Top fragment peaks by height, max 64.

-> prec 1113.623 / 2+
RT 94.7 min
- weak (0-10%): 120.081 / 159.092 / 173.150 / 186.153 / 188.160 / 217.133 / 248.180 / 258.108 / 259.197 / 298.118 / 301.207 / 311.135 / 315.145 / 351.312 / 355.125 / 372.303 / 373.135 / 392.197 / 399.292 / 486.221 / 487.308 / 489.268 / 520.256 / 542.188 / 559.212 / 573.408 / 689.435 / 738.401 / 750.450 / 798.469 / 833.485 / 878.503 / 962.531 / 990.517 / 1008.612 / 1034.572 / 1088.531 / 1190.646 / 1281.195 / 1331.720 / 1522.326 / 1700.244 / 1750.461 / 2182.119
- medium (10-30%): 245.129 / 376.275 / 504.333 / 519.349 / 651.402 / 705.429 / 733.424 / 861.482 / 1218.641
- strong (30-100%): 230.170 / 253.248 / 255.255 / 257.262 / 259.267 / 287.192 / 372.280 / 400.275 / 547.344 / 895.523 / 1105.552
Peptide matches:
- (tmt)-GIFWQEDIIPFFQK(tmt) | 0.99
Explained intensity: 64%; Protein: UDP-arabinopyranose mutase (KIW84_036192, A0A9D4Y4X1); Taxon: Pisum sativum; Order taken from the database: none
Matched peaks: 1105.552: b7, 230.170: cleaved tag, 895.523: y5, 547.344: b3, 400.275: b2, 287.192: b1, 372.280: a2, 376.275: y1, 651.402: y3, 733.424: b4, 705.429: a4, 519.349: a3, 504.333: y2, 861.482: b5, 245.129: int. PF, 1218.641: b8, 1008.612: y6, 259.197: a1, 217.133: int. PF-CO, 120.081: imm. F, 990.517: b6, 1190.646: a8, 833.485: a5, 373.135: int. QED, 159.092: imm. W, 392.197: int. PFF, 487.308: y2-NH3, 1331.720: b9, 962.531: a6, 355.125: int. QED-H2O, 798.469: y4, 520.256: int. PFFQ, 315.145: int. WQ, 258.108: int. QE, 1088.531: b7-NH3, 738.401: y10-H2O²⁺, 878.503: y5-NH3, 559.212: int. WQED, 486.221: int. QEDI

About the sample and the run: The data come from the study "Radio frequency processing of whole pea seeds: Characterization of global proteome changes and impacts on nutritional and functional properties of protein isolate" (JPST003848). The sample was obtained from Lathyrus oleraceus subsp. oleraceus. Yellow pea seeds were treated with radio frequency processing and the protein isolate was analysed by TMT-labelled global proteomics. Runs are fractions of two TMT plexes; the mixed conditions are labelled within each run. Recorded for this sample: material: seed protein isolate. Digestion: trypsin. Instrument for these spectra: Q Exactive.